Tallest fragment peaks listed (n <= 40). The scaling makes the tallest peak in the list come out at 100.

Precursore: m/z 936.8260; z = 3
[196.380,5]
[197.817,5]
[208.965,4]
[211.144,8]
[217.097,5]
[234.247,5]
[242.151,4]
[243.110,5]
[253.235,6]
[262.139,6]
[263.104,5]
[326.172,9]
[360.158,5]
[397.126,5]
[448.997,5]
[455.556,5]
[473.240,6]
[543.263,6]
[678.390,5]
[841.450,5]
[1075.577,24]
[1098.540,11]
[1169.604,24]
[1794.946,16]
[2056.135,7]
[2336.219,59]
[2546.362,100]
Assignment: FDPLWNQIIVGGIEKGESFLGFVDK (highly likely)
Elemental formula: C133H198N30O37; Precursor mass error: +1.0 ppm; Share of listed intensity explained: 77%; Backbone bonds with an ion: 9 of 24; Protein match: Proteasome subunit beta (NEMVEDRAFT_v1g167347, A7S7D6); Protein positions: 146-170; Species: Nematostella vectensis; Residues whose order the peaks leave open: F1-D2, N6-I8, V10-K15, G16-F19, L20-V23, D24-K25
Interpreted peaks:
262.139 → y2
678.390 → y6
1098.540 → y10
841.450 → y16 2+
1794.946 → y17
1075.577 → y20 2+
2336.219 → y21
2546.362 → y23
263.104 → b2
360.158 → b3
473.240 → b4
211.144 → int PL
242.151 → int QI
243.110 → int NQ
326.172 → int DPL

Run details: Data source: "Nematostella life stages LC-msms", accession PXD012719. Sample organism: Nematostella vectensis. Protease for the digest: trypsin. Data were collected on Q Exactive. Multiply charged fragments may be listed at their singly charged m/z, since the data were charge-deconvoluted.